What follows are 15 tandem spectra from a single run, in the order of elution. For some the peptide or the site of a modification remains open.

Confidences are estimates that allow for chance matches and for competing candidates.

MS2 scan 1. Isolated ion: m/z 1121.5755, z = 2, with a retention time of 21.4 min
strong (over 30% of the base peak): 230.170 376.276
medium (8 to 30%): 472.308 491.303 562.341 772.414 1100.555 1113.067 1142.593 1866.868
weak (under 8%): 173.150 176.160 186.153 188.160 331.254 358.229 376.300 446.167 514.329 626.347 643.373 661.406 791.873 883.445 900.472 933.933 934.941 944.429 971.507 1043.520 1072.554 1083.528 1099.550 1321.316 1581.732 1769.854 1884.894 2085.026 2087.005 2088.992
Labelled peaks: y1 at 376.276, y2 at 491.303, y3 at 562.341, y4 at 661.406, y9 at 1142.593, y15 at 1884.894, b1 at 358.229, b2 at 514.329, b3 at 643.373, b4 at 772.414, b5 at 900.472, b6 at 971.507, b7 at 1100.555, b12 at 1581.732, b15 at 1866.868, b15++ at 933.933, y13-NH3++ at 791.873, b3-NH3 at 626.347, b5-NH3 at 883.445, b7-NH3 at 1083.528, a7 at 1072.554, p-NH3++ at 1113.067, tag ion at 230.170
Proposed sequence: (tmt)-QREEQAEPD(-h2o)GTEVADK(tmt)
Certainty: 70%
Alternatives: (tmt)-QREEQAEPDGT(-h2o)EVADK(tmt) 10%

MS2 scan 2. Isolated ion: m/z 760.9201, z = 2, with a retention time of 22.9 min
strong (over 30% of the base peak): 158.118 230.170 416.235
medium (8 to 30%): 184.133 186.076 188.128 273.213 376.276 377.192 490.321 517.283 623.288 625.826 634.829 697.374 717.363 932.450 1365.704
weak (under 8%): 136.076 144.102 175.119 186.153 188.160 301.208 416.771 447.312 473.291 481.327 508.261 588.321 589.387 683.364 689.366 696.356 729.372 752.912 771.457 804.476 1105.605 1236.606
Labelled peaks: y1 at 376.276, y2 at 490.321, y3 at 589.387, y5 at 804.476, y8 at 1105.605, b1 at 301.208, b2 at 416.235, b3 at 517.283, b4 at 588.321, b5 at 717.363, b7 at 932.450, y2-NH3 at 473.291, a1 at 273.213, a5 at 689.366, tag ion at 230.170
Proposed sequence: (tmt)-ADTAESQVNK(tmt)
Certainty: 75%

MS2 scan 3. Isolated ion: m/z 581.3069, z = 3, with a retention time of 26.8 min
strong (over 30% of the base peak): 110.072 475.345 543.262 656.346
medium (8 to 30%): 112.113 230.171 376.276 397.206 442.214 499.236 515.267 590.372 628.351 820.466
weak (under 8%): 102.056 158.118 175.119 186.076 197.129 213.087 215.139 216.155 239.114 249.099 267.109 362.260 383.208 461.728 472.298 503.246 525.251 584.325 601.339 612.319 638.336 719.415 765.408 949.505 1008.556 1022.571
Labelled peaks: y1 at 376.276, y2 at 475.345, y3 at 590.372, y4 at 719.415, y5 at 820.466, y6 at 949.505, b2 at 442.214, b3 at 543.262, b4 at 656.346, b5++ at 397.206, b6++ at 461.728, b3-H2O at 525.251, b4-H2O at 638.336, b7-H2O++ at 503.246, a3 at 515.267, a4 at 628.351, int(TL-H2O) at 197.129, int(TL) at 215.139, int(HE-CO) at 239.114, int(HE-H2O) at 249.099, int(HE) at 267.109, Imm-E at 102.056, Imm-H at 110.072, tag ion at 230.171
Proposed sequence: (tmt)-D(-h2o)DTLHETEDVK(tmt)
Certainty: 45%
Alternatives: (tmt)-DD(-h2o)TLHETEDVK(tmt) 45%
Protein match: Cytochrome b-c1 complex subunit 7 (Uqcrb, Q9D855)

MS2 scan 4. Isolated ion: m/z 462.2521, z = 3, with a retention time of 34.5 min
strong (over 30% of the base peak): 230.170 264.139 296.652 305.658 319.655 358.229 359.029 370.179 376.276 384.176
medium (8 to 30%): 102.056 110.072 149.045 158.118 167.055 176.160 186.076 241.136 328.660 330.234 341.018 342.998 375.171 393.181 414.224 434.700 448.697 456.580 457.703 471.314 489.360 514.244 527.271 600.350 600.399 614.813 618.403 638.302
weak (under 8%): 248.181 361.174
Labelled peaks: y1 at 376.276, y2 at 489.360, y3 at 618.403, b1 at 358.229, b2 at 471.314, b3 at 638.302, a1 at 330.234, p-NH3+++ at 456.580, Imm-E at 102.056, tag ion at 230.170
Proposed sequence: (tmt)-QLEEEIK(tmt), carrying a calcium ion in place of two protons (+37.947 Da) at an undetermined site
Certainty: 80%
Alternatives: (tmt)-QIEEEIK(tmt) and a calcium ion in place of two protons (+37.947 Da), position not fixed by the fragments 10%

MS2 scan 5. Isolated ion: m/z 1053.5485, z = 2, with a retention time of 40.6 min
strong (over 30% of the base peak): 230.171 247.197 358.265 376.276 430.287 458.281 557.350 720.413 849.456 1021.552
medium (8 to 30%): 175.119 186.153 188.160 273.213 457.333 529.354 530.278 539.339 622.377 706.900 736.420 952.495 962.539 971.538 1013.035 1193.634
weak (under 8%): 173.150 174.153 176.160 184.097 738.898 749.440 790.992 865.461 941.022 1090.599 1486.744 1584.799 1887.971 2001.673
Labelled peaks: y1 at 376.276, y2 at 539.339, b1 at 458.281, b2 at 557.350, b3 at 720.413, b4 at 849.456, b5 at 962.539, b6 at 1090.599, y1-H2O at 358.265, y3-CH4SO at 622.377, y4-CH4SO at 736.420, y5-CH4SO at 865.461, y6-CH4SO at 952.495, y8-CH4SO at 1193.634, a1 at 430.287, a2 at 529.354, p-CH4SO++ at 1021.552, tag ion at 230.171
Proposed sequence: (tmt)-K(succ)VYELQSENM(ox)YK(tmt)
Certainty: 90%
Protein match: Nebulin (Neb, A0A571BF58)

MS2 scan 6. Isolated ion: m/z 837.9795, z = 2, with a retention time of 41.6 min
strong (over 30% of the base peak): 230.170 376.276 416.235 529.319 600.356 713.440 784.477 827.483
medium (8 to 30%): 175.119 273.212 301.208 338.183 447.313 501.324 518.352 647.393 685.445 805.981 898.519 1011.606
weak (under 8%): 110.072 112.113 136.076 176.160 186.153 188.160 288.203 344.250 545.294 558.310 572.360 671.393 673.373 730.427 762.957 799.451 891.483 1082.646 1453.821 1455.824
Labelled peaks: y1 at 376.276, y2 at 447.313, y3 at 518.352, y4 at 647.393, y6 at 891.483, b1 at 301.208, b2 at 416.235, b3 at 529.319, b4 at 600.356, b5 at 713.440, b6 at 784.477, y5-CH4SO at 730.427, y6-CH4SO at 827.483, y7-CH4SO at 898.519, y8-CH4SO at 1011.606, y9-CH4SO at 1082.646, a1 at 273.212, a3 at 501.324, a4 at 572.360, a5 at 685.445, p-CH4SO++ at 805.981, tag ion at 230.170
Proposed sequence: (tmt)-ADIALAPM(ox)EAAK(tmt)
Certainty: 90%
Alternatives: (tmt)-ADIALAP(ox)MEAAK(tmt) 5%
Protein match: Solute carrier family 25 member 3 (Slc25a3, Q8VEM8)

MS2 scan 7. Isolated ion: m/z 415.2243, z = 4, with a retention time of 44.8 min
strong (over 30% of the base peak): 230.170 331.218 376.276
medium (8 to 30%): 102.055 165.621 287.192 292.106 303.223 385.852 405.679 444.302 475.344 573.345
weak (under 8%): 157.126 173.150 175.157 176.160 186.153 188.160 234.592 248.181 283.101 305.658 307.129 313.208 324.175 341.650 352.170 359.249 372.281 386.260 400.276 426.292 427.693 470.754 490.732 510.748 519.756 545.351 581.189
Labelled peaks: y1 at 376.276, y2 at 475.344, b1 at 331.218, b2 at 444.302, b3 at 573.345, y1-NH3 at 359.249, b2-H2O at 426.292, a1 at 303.223, a3 at 545.351, Imm-E at 102.055, tag ion at 230.170
Proposed sequence: (tmt)-TLEDQLSEVK(tmt) + a calcium ion in place of two protons (+37.947 Da) (site open)
Certainty: 90%
Protein match: Myosin-4 (Myh4, Q5SX39)

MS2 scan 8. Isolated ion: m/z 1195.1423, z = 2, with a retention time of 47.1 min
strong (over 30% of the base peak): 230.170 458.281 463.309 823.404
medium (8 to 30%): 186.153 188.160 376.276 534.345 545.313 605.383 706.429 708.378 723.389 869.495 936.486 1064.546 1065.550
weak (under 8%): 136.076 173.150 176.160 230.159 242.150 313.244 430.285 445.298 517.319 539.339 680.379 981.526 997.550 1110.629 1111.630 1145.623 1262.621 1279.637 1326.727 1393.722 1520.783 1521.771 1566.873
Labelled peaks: y1 at 376.276, y2 at 463.309, y3 at 534.345, y4 at 605.383, y5 at 706.429, y6 at 869.495, y7 at 997.550, y8 at 1110.629, y12 at 1566.873, b1 at 458.281, b2 at 545.313, b3 at 708.378, b4 at 823.404, b5 at 936.486, b6 at 1064.546, b8 at 1279.637, b10 at 1520.783, y2-H2O at 445.298, b8-NH3 at 1262.621, a1 at 430.285, a2 at 517.319, a3 at 680.379, int(LQ) at 242.150, Imm-Y at 136.076, tag ion at 230.170, b6 iso1 at 1065.550, y8 iso1 at 1111.630
Proposed sequence: (tmt)-K(succ)SYDLQSQLQYTAASK(tmt)
Certainty: 90%
Protein match: Nebulin (Neb, A0A571BF58)

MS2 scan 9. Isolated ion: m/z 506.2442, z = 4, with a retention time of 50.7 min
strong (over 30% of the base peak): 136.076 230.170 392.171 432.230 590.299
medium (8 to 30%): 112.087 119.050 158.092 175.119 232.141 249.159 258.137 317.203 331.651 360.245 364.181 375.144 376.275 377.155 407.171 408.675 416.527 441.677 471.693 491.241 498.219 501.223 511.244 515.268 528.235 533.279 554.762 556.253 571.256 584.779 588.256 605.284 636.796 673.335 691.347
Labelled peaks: y1 at 175.119, y2 at 232.141, y3 at 392.171, y4 at 491.241, y5 at 605.284, y8++ at 471.693, y9++ at 528.235, y10++ at 584.779, b1 at 317.203, b2 at 432.230, b3 at 533.279, b4 at 590.299, b5 at 691.347, y1-NH3 at 158.092, y3-NH3 at 375.144, y5-NH3 at 588.256, b3-H2O at 515.268, b5-H2O at 673.335, Imm-R-NH3 at 112.087, Imm-Y at 136.076, tag ion at 230.170
Proposed sequence: (tmt)-SDTGTYIIEAVNVC(cam)GR + a calcium ion in place of two protons (+37.947 Da) (site open)
Certainty: 90%
Protein match: Titin (Ttn, A2ASS6)

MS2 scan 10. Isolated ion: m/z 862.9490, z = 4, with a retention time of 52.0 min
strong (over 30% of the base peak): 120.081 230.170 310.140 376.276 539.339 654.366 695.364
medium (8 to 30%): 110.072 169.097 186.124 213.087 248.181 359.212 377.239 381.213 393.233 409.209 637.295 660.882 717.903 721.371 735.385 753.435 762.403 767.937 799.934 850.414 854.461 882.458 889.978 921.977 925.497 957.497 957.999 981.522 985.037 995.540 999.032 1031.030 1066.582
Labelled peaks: y1 at 376.276, y2 at 539.339, y3 at 654.366, y4 at 753.435, y7 at 981.522, y11++ at 695.364, b1 at 377.239, b4 at 721.371, b5 at 850.414, b7++ at 660.882, b8++ at 717.903, int(PD) at 213.087, int(PPD) at 310.140, int(PPDV) at 409.209, Imm-F at 120.081, tag ion at 230.170
Proposed sequence: (tmt)-FSQEEIK(tmt)NM(ox)WAAFPPDVGGNVDYK(tmt) selected as M+3
Certainty: 60%
Alternatives: (tmt)-FSQEEIK(tmt)NMW(ox)AAFPPDVGGNVDYK(tmt) selected as M+3 25%

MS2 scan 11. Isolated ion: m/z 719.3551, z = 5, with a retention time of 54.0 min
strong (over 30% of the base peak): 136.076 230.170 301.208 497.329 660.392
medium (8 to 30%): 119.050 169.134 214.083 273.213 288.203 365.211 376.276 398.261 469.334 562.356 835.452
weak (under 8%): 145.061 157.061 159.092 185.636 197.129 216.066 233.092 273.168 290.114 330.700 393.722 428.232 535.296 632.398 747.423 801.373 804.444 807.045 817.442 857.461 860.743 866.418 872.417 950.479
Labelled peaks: y1 at 376.276, y2 at 562.356, y5 at 835.452, y6 at 950.479, y16+++ at 807.045, y18+++ at 872.417, b1 at 301.208, b2 at 398.261, b3 at 497.329, b4 at 660.392, b5 at 747.423, b6 at 804.444, y2-NH3++ at 273.168, y5-H2O at 817.442, a1 at 273.213, a3 at 469.334, a4 at 632.398, int(SG) at 145.061, int(PV-CO) at 169.134, int(PV) at 197.129, Imm-Y at 136.076, Imm-W at 159.092, tag ion at 230.170
Proposed sequence: (tmt)-APVYSGSSPVSGYFVDFK(tmt)EEDSGEWK(tmt), carrying a calcium ion in place of two protons (+37.947 Da) at an undetermined site
Certainty: 40%

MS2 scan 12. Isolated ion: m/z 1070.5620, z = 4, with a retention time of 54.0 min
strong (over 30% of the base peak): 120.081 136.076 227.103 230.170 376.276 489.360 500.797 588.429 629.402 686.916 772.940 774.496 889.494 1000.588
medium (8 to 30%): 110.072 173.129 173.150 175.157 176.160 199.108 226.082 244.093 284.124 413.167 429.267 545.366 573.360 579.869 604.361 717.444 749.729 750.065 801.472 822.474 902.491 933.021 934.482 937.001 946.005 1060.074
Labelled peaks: y1 at 376.276, y4 at 604.361, y5 at 717.444, y7 at 889.494, b2 at 429.267, b6 at 934.482, Imm-H at 110.072, Imm-F at 120.081, Imm-Y at 136.076, tag ion at 230.170
Proposed sequence: (tmt)-AQYNLDQFTPVK(tmt)IEGYEDQVLITEHGDLGNGK(tmt)
Certainty: 60%

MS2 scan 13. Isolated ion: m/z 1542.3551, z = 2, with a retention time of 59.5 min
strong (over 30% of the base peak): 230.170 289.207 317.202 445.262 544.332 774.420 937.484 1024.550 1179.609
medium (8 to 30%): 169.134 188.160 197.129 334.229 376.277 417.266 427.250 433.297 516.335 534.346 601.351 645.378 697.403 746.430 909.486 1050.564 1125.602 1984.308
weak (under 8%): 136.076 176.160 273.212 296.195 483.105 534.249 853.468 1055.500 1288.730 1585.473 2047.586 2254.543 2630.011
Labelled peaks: y1 at 376.277, y2 at 433.297, y3 at 534.346, y4 at 697.403, y7 at 1024.550, y8 at 1125.602, b1 at 317.202, b2 at 445.262, b3 at 544.332, b4 at 645.378, b5 at 774.420, b6 at 937.484, b7 at 1050.564, b8 at 1179.609, y6-H2O at 909.486, b2-H2O at 427.250, a1 at 289.207, a2 at 417.266, a3 at 516.335, a5 at 746.430, int(PV-CO) at 169.134, int(PV) at 197.129, int(PVV) at 296.195, Imm-Y at 136.076, tag ion at 230.170
Proposed sequence: (tmt)-SQVTEYLEPVVLGTVITPTEYTGK(tmt) selected as M+1
Certainty: 99%
Protein match: Translation factor Guf1, mitochondrial (Guf1, Q8C3X4)

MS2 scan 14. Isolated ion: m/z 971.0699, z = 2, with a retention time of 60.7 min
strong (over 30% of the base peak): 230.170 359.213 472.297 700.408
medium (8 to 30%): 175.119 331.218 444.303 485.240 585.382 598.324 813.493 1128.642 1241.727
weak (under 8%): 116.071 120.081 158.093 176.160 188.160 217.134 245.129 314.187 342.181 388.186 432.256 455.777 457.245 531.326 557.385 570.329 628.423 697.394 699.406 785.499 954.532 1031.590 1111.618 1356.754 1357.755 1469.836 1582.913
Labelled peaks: y1 at 175.119, y4 at 432.256, y5 at 531.326, y9 at 1031.590, y10 at 1128.642, y11 at 1241.727, y12 at 1356.754, y13 at 1469.836, y14 at 1582.913, b1 at 359.213, b2 at 472.297, b3 at 585.382, b4 at 700.408, b5 at 813.493, y1-NH3 at 158.093, y10-NH3 at 1111.618, a1 at 331.218, a2 at 444.303, a3 at 557.385, a5 at 785.499, int(PF-CO) at 217.134, int(PF) at 245.129, int(PPF) at 342.181, int(PFE(me)) at 388.186, int(PPFE(me)) at 485.240, int(PPFE(me)I) at 598.324, int(PPFE(me)IV) at 697.394, Imm-F at 120.081, tag ion at 230.170, y12 iso1 at 1357.755
Proposed sequence: (tmt)-ELIDLPPFE(me)IVTGVR
Certainty: 85%
Protein match: C->U-editing enzyme APOBEC-2 (Apobec2, Q9WV35)

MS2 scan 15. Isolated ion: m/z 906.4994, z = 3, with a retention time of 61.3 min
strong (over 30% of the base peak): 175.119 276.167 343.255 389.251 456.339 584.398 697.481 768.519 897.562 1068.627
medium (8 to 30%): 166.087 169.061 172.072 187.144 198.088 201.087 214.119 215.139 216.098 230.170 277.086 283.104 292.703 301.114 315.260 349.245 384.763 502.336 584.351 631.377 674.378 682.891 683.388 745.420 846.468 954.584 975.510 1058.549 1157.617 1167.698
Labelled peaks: y1 at 175.119, y2 at 276.167, y3 at 389.251, y4 at 502.336, y5 at 631.377, y6 at 745.420, y7 at 846.468, y8 at 975.510, b1 at 343.255, b2 at 456.339, b3 at 584.398, b4 at 697.481, b5 at 768.519, b6 at 897.562, b7 at 954.584, b8 at 1068.627, b9 at 1167.698, y9-CH4SO at 1058.549, y10-CH4SO at 1157.617, a1 at 315.260, int(GN) at 172.072, int(TL-CO) at 187.144, int(NT-H2O) at 198.088, int(AE) at 201.087, int(NV) at 214.119, int(TL) at 215.139, int(NT) at 216.098, int(M(ox)E) at 277.086, int(EGN-H2O) at 283.104, int(EGN) at 301.114, tag ion at 230.170
Proposed sequence: (tmt)-LIQLAEGNVNTLVM(ox)ETNELLTR selected as M+1
Certainty: 99%
Protein match: Laminin subunit alpha-2 (Lama2, Q60675)

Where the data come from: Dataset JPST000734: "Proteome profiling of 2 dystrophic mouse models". Taxonomy: Mus musculus. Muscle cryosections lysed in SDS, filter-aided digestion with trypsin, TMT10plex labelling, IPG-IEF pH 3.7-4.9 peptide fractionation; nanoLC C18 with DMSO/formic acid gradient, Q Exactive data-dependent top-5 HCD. Recorded for this sample: strain: C57BL/6 background; material: tibialis anterior muscle; health: mixed: healthy and Duchenne muscular dystrophy models; time: 80 weeks of age; multiplexed genotypes: wild type, mdx, mdx52 (3 mice each); fraction: IEF fraction 35. Proteins were cut into peptides with trypsin. Tandem mass spectra were obtained on Q Exactive by means of HCD fragmentation.